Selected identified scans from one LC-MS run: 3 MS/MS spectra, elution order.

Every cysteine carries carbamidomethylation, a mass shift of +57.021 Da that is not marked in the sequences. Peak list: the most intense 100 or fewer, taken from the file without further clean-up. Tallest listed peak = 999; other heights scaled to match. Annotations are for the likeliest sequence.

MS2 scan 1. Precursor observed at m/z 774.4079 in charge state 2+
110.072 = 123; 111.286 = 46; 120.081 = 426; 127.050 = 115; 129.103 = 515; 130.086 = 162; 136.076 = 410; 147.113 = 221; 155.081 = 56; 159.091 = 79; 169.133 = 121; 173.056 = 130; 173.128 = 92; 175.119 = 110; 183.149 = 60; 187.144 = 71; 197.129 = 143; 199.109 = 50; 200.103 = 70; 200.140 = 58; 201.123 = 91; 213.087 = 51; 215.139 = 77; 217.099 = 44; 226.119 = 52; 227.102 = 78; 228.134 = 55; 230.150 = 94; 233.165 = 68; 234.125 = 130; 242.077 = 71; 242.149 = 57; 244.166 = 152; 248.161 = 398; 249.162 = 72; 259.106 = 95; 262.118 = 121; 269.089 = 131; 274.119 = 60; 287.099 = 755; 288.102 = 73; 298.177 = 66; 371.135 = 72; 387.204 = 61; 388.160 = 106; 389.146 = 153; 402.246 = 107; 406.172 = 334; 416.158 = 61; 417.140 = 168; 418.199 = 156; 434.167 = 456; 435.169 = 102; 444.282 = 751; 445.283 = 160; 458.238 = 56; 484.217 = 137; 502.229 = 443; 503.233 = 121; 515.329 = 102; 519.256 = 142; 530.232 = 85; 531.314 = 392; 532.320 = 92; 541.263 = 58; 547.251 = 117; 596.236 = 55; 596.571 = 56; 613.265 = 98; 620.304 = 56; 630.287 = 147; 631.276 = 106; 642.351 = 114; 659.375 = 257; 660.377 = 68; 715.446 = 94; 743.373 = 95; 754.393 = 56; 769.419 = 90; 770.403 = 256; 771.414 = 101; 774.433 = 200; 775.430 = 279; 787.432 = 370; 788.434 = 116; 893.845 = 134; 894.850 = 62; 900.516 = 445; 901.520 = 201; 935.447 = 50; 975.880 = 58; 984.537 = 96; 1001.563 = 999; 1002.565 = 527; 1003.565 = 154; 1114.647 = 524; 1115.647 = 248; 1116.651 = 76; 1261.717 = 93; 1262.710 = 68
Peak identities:
imm(F)	120.081
y1-H2O	129.103
y1-NH3	130.086
y1	147.113
internal PV-CO	169.133
b2	173.056
internal VT-CO	173.128
internal LT-CO	187.144
internal PV	197.129
internal VT	201.123
internal LT	215.139
y2-H2O	230.150
internal NF-CO	234.125
internal LQ	242.149
y2	248.161
y2 iso1	249.162
a3	259.106
internal NF	262.118
b3-H2O	269.089
b3	287.099
b3 iso1	288.102
internal PVT	298.177
a4	406.172
b4-H2O	416.158
b4-NH3	417.140
b4	434.167
b4 iso1	435.169
y4	444.282
y4 iso1	445.283
a5	519.256
y5	531.314
y5 iso1	532.320
b5	547.251
b6-H2O	630.287
b6-NH3	631.276
y6-NH3	642.351
y6	659.375
y6 iso1	660.377
b7-H2O	743.373
y7-H2O	769.419
y7-NH3	770.403
y7	787.432
y7 iso1	788.434
y8	900.516
y8 iso1	901.520
y9-NH3	984.537
y9	1001.563
y9 iso1	1002.565
y9 iso2	1003.565
y10	1114.647
y10 iso1	1115.647
y10 iso2	1116.651
y11	1261.717
y11 iso1	1262.710
Potential peptides:
1. N(deam)GNFLTLQQSPVTK (confidence 0.90)
2. NGN(deam)FLTLQQSPVTK (confidence 0.05)
The peaks do not settle the modification site.
Modified residues: deamidation on N1; Molecular formula: C68H110N18O23; Matched intensity: 71%; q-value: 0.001; Residues the ladder does not order: N1-G2, P11-V12

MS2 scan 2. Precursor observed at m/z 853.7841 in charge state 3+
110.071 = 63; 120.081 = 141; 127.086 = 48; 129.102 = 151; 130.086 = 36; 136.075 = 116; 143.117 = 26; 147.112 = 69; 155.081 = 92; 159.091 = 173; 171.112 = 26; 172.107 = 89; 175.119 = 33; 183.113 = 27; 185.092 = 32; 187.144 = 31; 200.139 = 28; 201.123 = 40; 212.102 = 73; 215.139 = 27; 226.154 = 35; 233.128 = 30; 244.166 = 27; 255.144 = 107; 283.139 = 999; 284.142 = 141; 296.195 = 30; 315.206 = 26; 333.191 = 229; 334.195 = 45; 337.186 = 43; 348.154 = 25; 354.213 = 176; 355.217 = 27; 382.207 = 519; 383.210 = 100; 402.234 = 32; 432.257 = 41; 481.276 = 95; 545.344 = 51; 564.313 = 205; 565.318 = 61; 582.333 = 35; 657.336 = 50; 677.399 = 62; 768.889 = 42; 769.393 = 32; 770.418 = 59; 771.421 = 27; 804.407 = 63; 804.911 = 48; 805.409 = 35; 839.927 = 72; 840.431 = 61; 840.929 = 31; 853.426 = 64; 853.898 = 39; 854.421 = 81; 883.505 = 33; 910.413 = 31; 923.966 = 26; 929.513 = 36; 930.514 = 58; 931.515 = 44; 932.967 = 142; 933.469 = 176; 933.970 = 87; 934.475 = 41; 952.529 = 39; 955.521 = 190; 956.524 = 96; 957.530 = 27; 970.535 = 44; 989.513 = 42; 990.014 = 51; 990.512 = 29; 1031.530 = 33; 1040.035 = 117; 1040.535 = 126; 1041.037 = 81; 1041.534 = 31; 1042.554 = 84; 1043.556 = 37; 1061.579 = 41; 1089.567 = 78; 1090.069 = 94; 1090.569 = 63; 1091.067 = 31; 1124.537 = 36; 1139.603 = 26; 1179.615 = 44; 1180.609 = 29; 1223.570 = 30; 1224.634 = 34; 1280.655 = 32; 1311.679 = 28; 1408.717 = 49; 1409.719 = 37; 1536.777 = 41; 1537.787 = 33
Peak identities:
imm(H)	110.071
a2	127.086
y1-H2O	129.102
y1-NH3	130.086
y1	147.112
b2	155.081
imm(W)	159.091
internal VT-H2O	183.113
internal SP	185.092
internal TI-CO	187.144
internal VT	201.123
internal TI	215.139
a3	255.144
b3	283.139
b3 iso1	284.142
y2	333.191
y2 iso1	334.195
a4	354.213
a4 iso1	355.217
b4	382.207
b4 iso1	383.210
y3	432.257
b5	481.276
y4	545.344
b6-H2O	564.313
b6-H2O iso1	565.318
b7-H2O	677.399
y15^2	768.889
y15^2 iso1	769.393
y16^2	804.407
y16^2 iso1	804.911
y16^2 iso2	805.409
y17^2	839.927
y17^2 iso1	840.431
y17^2 iso2	840.929
y18-H2O^2	923.966
y18^2	932.967
y18^2 iso1	933.469
y18^2 iso2	933.970
y18^2 iso3	934.475
b9	952.529
y8	955.521
y8 iso1	956.524
y8 iso2	957.530
y19^2	989.513
y19^2 iso1	990.014
y19^2 iso2	990.512
y20^2	1040.035
y20^2 iso1	1040.535
y20^2 iso2	1041.037
y20^2 iso3	1041.534
y9	1042.554
y9 iso1	1043.556
y21^2	1089.567
y21^2 iso1	1090.069
y21^2 iso2	1090.569
y21^2 iso3	1091.067
y10	1179.615
y10 iso1	1180.609
y11	1280.655
y13	1408.717
y13 iso1	1409.719
y15	1536.777
y15 iso1	1537.787
Potential peptides:
1. (+26)-AGQVVTIWAAGAGATHSPPTDLVWK (confidence 0.85)
2. other (confidence 0.15)
Modified residues: an acetaldehyde adduct on the N-terminus; Matched intensity: 79%; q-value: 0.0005; Residues the ladder does not order: A1-G2, G11-A12, G13-A14, P18-D21

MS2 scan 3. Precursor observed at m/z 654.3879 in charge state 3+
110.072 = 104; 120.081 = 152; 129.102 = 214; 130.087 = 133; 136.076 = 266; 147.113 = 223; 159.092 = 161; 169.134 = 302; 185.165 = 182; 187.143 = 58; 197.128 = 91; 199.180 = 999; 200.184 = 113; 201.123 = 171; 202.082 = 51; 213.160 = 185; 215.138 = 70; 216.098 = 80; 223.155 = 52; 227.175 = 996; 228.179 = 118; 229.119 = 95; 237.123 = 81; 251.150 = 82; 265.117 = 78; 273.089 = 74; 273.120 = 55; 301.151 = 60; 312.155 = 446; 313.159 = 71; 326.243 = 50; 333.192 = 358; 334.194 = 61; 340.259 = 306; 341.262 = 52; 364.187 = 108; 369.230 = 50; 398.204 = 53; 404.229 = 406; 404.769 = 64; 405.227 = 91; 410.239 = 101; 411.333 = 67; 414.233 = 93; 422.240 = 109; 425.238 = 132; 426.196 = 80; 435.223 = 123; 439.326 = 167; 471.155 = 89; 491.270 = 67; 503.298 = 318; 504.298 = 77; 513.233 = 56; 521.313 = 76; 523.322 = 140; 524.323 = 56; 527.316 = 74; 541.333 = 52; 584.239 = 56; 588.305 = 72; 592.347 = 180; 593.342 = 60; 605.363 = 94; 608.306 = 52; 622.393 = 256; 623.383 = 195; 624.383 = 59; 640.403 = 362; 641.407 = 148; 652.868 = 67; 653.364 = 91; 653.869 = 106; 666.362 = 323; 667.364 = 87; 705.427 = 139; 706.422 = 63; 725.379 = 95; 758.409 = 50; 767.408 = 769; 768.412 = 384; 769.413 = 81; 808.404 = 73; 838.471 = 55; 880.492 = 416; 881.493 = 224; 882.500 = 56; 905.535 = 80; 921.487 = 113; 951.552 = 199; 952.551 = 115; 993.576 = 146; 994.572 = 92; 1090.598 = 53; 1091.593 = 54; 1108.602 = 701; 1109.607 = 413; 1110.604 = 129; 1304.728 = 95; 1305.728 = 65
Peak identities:
y1-H2O	129.102
y1-NH3	130.087
imm(Y)	136.076
y1	147.113
imm(W)	159.092
internal PV-CO	169.134
internal IV-CO	185.165
internal LT-CO	187.143
internal PV	197.128
a2	199.180
a2 iso1	200.184
internal VT	201.123
internal IV	213.160
internal LT	215.138
internal TN	216.098
b2	227.175
b2 iso1	228.179
internal DI	229.119
internal TY-CO	237.123
internal TY	265.117
internal PVD	312.155
internal PVD iso1	313.159
internal LIV	326.243
y2	333.192
y2 iso1	334.194
b3	340.259
b3 iso1	341.262
internal TYV	364.187
y3	404.229
a4	411.333
internal PVDI	425.238
internal NPVD	426.196
internal TYVA	435.223
b4	439.326
y4	503.298
y4 iso1	504.298
y5	666.362
y5 iso1	667.364
y6	767.408
y6 iso1	768.412
y6 iso2	769.413
y7	880.492
y7 iso1	881.493
y7 iso2	882.500
y8	993.576
y8 iso1	994.572
y9-H2O	1090.598
y9-H2O iso1	1091.593
y9	1108.602
y9 iso1	1109.607
y9 iso2	1110.604
y11	1304.728
y11 iso1	1305.728
Potential peptides:
1. LLIVTNPVDILTYVAWK via the M+3 peak (confidence 0.99)
Modified residues: none; Molecular formula: C95H152N20O24; Matched intensity: 72%; Residues the ladder does not order: T5-N6, P7-V8

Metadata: The sample material stems from Homo sapiens. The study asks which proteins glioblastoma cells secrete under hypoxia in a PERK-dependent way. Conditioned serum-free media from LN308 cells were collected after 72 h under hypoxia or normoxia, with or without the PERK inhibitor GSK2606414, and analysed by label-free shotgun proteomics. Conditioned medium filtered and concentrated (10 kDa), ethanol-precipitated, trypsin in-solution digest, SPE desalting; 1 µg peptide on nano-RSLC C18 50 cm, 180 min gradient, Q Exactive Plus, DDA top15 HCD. Conditions of this sample: strain: LN308 glioblastoma cell line; material: conditioned medium (secretome); medium: serum-free DMEM; extract: ethanol-precipitated proteins, tryptic digest. Cleavage enzyme: trypsin. Fragment ions were generated by HCD.